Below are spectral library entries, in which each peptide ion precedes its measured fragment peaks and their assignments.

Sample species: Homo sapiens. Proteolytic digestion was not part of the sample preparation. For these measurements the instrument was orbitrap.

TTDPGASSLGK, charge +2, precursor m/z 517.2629
[72.080]=3
[74.061]=12 a1
[84.045]=2
[84.081]=4 imm. K-NH3
[86.097]=3 imm. L/I
[110.072]=3
[112.076]=2
[120.081]=2
[129.102]=5 y1-H2O
[130.086]=14 y1-NH3
[136.075]=2
[141.066]=2 internal-AS-H2O
[147.112]=1 y1
[155.081]=2 internal-PG
[157.097]=7
[159.077]=2 internal-AS
[171.149]=1
[175.108]=17 a2
[184.073]=2
[184.108]=1
[185.092]=20 b2-H2O
[199.071]=1 internal-TD-H2O
[203.103]=11 b2
[204.134]=4 y2
[213.087]=2 internal-DP
[217.081]=2 internal-TD
[226.119]=2 internal-PGA
[228.134]=2
[256.092]=3
[270.108]=1 internal-DPG
[295.140]=1
[300.119]=12 b3-H2O
[313.150]=2 internal-PGAS
[317.218]=2 y3
[318.130]=4 b3
[359.202]=1
[367.689]=2
[382.172]=1
[398.696]=1
[400.184]=2 internal-PGASS
[403.204]=2
[404.250]=5 y4
[438.782]=3
[452.779]=2
[485.272]=2
[491.283]=7 y5
[495.255]=3
[497.198]=1
[513.266]=1 internal-PGASSL
[562.321]=4 y6
[588.296]=2
[610.279]=1
[619.340]=16 y7
[628.287]=2
[685.312]=1
[698.383]=3 y8-H2O
[716.392]=100 y8
[831.420]=18 y9
[971.483]=2
[1033.541]=5
Conf.: high, 99%

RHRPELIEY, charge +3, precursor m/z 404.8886
[84.043]=11 imm. E-H2O
[84.082]=5
[86.097]=37 imm. L/I
[91.055]=5
[102.055]=17 imm. E
[107.049]=2
[110.071]=8 imm. H
[112.087]=1 imm. R-NH3
[115.087]=2
[119.049]=6
[120.012]=2
[120.081]=49
[123.044]=5
[129.102]=6
[129.938]=1
[136.076]=100 imm. Y
[141.102]=7
[145.416]=1
[146.591]=1
[147.044]=6
[157.108]=4
[165.055]=49
[166.086]=20
[168.059]=1
[169.097]=6
[169.133]=12
[173.128]=2
[182.081]=61 y1
[186.084]=1
[197.128]=1
[199.182]=1
[207.111]=1
[215.140]=1
[218.964]=2
[218.990]=1
[227.104]=2 internal-PE
[235.119]=1
[240.132]=1
[247.106]=11
[274.162]=2 b4++
[283.167]=1
[293.113]=11 y2-H2O
[294.168]=1 b2
[320.171]=1
[324.686]=6
[330.172]=9 b5-NH3++
[340.186]=2 internal-PEL
[349.651]=2
[366.648]=1
[367.219]=6
[372.715]=2
[379.225]=2
[381.230]=25
[390.158]=3
[394.734]=6
[395.282]=2
[408.245]=2
[412.155]=5
[426.149]=9
[429.259]=4
[433.239]=2 b3-NH3
[434.744]=2
[439.667]=2
[450.710]=3
[451.278]=9
[460.680]=6
[474.676]=6
[484.770]=1
[492.215]=5
[493.778]=3
[494.292]=4
[507.775]=3 b8-NH3++
[510.210]=4
[521.316]=2
[525.280]=2
[541.814]=3
[561.241]=1
[569.343]=16
[620.384]=3
[640.379]=10
[644.219]=1
[659.336]=7 b5-NH3
[676.363]=73 b5
[732.282]=2
[737.430]=14
[772.416]=19 b6-NH3
[789.454]=84 b6
[807.464]=3
[815.486]=2
[823.295]=3
[851.298]=10
[874.536]=85 a7
[885.503]=5 b7-NH3
[902.532]=70 b7
[1003.578]=96 a8
[1031.574]=79 b8
[1212.477]=5
Conf.: high, 99%

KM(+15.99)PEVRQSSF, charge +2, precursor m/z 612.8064
[101.107]=2 a1
[110.071]=2
[120.081]=3 imm. F
[129.102]=24
[136.075]=1
[141.101]=2
[166.085]=2 y1
[167.117]=2
[177.102]=7
[184.107]=4
[195.112]=3
[212.139]=17 b2-CH4SO
[218.422]=2
[276.137]=9 b2
[356.071]=1
[357.066]=2
[572.295]=2
[624.307]=1 y5
[723.378]=12 y6
[802.401]=2
[852.413]=3 y7
[931.447]=1 y8-H2O
[949.473]=100 y8
[1032.515]=14
[1033.497]=2
[1096.506]=7 y9
[1160.603]=11
[1224.603]=18 p
Conf.: high, 99%

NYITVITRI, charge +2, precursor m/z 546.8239
[84.081]=2
[85.040]=2
[86.097]=53 imm. L/I
[87.055]=3 a1
[88.040]=8
[102.055]=6
[104.053]=1
[107.049]=1
[110.071]=2
[120.081]=13
[121.064]=3
[132.102]=2 y1
[136.076]=48 imm. Y
[138.092]=2
[146.059]=5
[159.113]=1
[165.055]=7
[166.086]=5
[167.082]=3
[169.134]=1
[173.128]=2 internal-TV-CO
[182.081]=10
[187.143]=2 internal-IT-CO
[191.081]=3
[197.128]=3 internal-IT-H2O
[199.071]=2
[201.123]=3 internal-TV
[205.097]=1
[207.112]=2
[213.158]=1 internal-VI
[215.139]=3 internal-IT
[218.473]=2
[226.118]=5
[229.155]=6
[233.093]=9
[235.145]=1
[237.124]=2
[239.107]=9
[241.130]=2
[249.160]=4 internal-YI-CO
[250.118]=74 a2
[251.174]=2
[257.197]=3
[261.088]=1 b2-NH3
[263.138]=1
[271.176]=1 y2-NH3
[277.155]=1 internal-YI
[278.114]=26 b2
[288.201]=2 y2
[296.197]=1
[328.113]=2
[333.044]=1
[334.085]=6
[356.643]=1
[362.080]=1
[372.224]=4 y3-NH3
[373.186]=3 b3-H2O
[374.172]=2 b3-NH3
[389.250]=7 y3
[391.196]=16 b3
[391.609]=2
[400.612]=1
[413.202]=2
[473.275]=1
[474.235]=1 b4-H2O
[485.307]=1 y4-NH3
[488.316]=1
[502.334]=20 y4
[571.355]=1
[589.368]=12
[601.402]=23 y5
[658.420]=3
[684.439]=3 y6-H2O
[702.450]=100 y6
[716.319]=2
[815.533]=72 y7
[978.599]=1 y8
[988.576]=10
Conf.: high, 99%